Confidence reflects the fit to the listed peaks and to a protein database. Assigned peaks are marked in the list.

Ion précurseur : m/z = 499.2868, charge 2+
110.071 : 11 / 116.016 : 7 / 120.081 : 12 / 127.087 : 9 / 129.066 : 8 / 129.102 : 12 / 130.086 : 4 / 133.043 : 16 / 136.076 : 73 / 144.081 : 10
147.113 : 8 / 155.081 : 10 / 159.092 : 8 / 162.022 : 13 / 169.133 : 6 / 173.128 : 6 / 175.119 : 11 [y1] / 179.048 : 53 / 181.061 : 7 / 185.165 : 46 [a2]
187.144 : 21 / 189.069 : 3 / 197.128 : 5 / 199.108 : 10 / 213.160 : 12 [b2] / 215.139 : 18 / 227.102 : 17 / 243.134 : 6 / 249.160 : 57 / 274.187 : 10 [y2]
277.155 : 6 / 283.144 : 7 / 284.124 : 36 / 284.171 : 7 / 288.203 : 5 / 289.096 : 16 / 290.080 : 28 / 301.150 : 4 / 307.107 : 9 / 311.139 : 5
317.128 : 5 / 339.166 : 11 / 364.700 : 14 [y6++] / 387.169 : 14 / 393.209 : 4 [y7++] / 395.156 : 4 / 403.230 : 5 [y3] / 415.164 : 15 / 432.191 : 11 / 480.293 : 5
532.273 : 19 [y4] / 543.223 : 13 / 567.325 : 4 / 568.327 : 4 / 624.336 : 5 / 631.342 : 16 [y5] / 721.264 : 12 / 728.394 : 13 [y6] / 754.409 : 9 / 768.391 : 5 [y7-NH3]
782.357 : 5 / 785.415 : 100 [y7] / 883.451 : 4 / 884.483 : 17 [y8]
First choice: IVGPVEEVR 0.99
PTMs: none; Molecular formula: C44H76N12O14; Calculated monoisotopic mass: 996.5604 Da; Mass error: -1.4 ppm; Matched intensity: 29%; Bonds covered: 8 of 8; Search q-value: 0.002

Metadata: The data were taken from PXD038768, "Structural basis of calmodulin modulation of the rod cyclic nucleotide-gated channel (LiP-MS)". Sample source (organism): Bos taurus. Sample details: material: rod outer segment membranes. Cleavage enzyme: trypsin. Spectra from Orbitrap Exploris 480, fragmentation method HCD.